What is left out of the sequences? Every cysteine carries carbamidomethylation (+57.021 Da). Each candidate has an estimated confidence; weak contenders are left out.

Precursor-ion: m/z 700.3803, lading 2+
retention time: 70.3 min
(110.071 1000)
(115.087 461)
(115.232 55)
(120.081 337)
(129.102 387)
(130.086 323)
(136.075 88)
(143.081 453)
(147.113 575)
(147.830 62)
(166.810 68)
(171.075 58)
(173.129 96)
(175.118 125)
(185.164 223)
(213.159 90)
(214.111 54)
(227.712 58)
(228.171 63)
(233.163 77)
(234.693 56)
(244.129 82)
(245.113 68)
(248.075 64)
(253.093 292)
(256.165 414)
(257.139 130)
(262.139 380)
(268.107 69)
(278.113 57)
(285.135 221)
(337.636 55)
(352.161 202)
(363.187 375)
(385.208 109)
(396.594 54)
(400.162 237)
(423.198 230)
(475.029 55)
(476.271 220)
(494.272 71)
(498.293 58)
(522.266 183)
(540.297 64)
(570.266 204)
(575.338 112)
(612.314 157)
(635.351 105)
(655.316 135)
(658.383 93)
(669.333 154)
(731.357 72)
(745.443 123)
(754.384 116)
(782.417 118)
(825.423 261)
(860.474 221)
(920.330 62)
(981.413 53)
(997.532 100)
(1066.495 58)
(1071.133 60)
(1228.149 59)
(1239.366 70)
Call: [+43.0058]-VIFHDVAVLTDK
Estimated confidence: almost certain
PTMs: carbamylation on the N-terminus
Chemical formula: C64H102N16O19
Precursor error: -3.3 ppm
Bonds covered: 11 of 11
Species: Homo sapiens
Stretches of unproven order: none
Fragment matches: 110.071 [immonium H], 115.087 [a1], 120.081 [immonium F], 129.102 [y1-H2O], 130.086 [y1-NH3], 143.081 [b1], 147.113 [y1], 185.164 [int(VL-CO)], 213.159 [int(VL)], 228.171 [a2], 244.129 [y2-H2O], 245.113 [y2-NH3], 253.093 [int(HD)], 256.165 [b2], 257.139 [int(FH-CO)], 262.139 [y2], 285.135 [int(FH)], 352.161 [int(HDV)], 363.187 [y3], 385.208 [int(DVAV)], 400.162 [int(FHD)], 423.198 [int(HDVA)], 476.271 [y4], 540.297 [b4], 575.338 [y5], 655.316 [b5], 745.443 [y7], 754.384 [b6], 825.423 [b7], 860.474 [y8], 997.532 [y9]

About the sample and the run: Derived from Homo sapiens. The proteins underwent trypsin digestion. Which fragmentation method? HCD.